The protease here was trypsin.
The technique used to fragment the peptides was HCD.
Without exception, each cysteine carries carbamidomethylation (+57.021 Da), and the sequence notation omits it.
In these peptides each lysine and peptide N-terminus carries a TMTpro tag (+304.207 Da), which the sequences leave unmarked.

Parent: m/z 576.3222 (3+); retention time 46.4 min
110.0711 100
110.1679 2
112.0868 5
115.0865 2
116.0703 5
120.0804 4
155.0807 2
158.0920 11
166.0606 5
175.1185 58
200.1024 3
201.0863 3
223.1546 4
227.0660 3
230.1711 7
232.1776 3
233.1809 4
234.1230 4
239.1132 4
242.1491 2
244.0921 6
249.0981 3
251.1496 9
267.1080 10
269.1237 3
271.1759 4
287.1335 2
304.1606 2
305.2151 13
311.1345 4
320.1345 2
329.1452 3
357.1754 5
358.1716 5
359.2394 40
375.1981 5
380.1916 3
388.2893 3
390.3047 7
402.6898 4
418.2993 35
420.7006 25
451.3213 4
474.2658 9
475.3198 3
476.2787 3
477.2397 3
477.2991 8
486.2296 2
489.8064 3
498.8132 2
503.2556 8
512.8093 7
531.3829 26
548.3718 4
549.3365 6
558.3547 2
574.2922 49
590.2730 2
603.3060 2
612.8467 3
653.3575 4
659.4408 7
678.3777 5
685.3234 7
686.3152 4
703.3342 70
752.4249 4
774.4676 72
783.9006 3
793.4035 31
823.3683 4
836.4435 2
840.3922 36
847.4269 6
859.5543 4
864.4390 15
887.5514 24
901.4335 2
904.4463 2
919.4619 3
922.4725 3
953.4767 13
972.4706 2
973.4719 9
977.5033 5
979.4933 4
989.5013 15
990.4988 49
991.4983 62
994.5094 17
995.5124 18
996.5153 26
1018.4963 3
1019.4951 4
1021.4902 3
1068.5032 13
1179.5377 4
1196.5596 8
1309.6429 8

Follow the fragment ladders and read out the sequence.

With a charge of 3+, the precursor at m/z 576.3222 amounts to 1725.945 Da as a neutral molecule.

y series, C-terminal residue first, counted from water plus a proton (19.018):
y1 175.1185: +156.1007 = R
y2 304.1606: +129.0421 = E
y3 375.1981: +71.0375 = A
y4 503.2556: +128.0575 = Q
y5 574.2922: +71.0366 = A
y6 703.3342: +129.0420 = E
y7 840.3922: +137.0580 = H
y8 953.4767: +113.0845 = L/I
y9 1068.5032: +115.0265 = D
y10 1196.5596: +128.0564 = Q
y11 1309.6429: +113.0833 = L/I
From the last y ion to the whole peptide (MH+): 417.31 = L/I with the terminal +304.21

b ions: N-terminus first, starting mass one proton (1.007):
b1 418.2993: +417.2920 = L/I with the terminal +304.21
b2 531.3829: +113.0836 = L/I
b3 659.4408: +128.0579 = Q
b4 774.4676: +115.0268 = D
b5 887.5514: +113.0838 = L/I

The matched peptide reads LLQDLHEAQAER and has a calculated mass of 1725.933 Da. The mass differences alone cannot distinguish L from I.

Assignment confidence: strong, 90%
Peak identities:
ion	m/z
y1	175.1185
y2	304.1606
y3	375.1981
y4	503.2556
y5	574.2922
y6	703.3342
y7	840.3922
y7^2	420.7006
y8	953.4767
y8^2	477.2397
y9	1068.5032
y10	1196.5596
y11	1309.6429
b1	418.2993
b2	531.3829
b3	659.4408
b4	774.4676
b5	887.5514
b6^2	512.8093
b8^2	612.8467
y1-17	158.0920
y2-17	287.1335
y3-17	358.1716
y4-17	486.2296
y6-18	685.3234
y6-17	686.3152
y7-17	823.3683
y10-17	1179.5377
y10-17^2	590.2730
a1	390.3047
a5	859.5543
internal AQ	200.1024
internal EA	201.0863
internal LH-28	223.1546
internal HE-28	239.1132
internal LQ	242.1491
internal QD	244.0921
internal HE-18	249.0981
internal LH	251.1496
internal HE	267.1080
internal EAQ-18	311.1345
internal EAQ	329.1452
internal LQD	357.1754
internal LHE	380.1916
immonium H	110.0711
immonium R-17	112.0868
whole tag	305.2151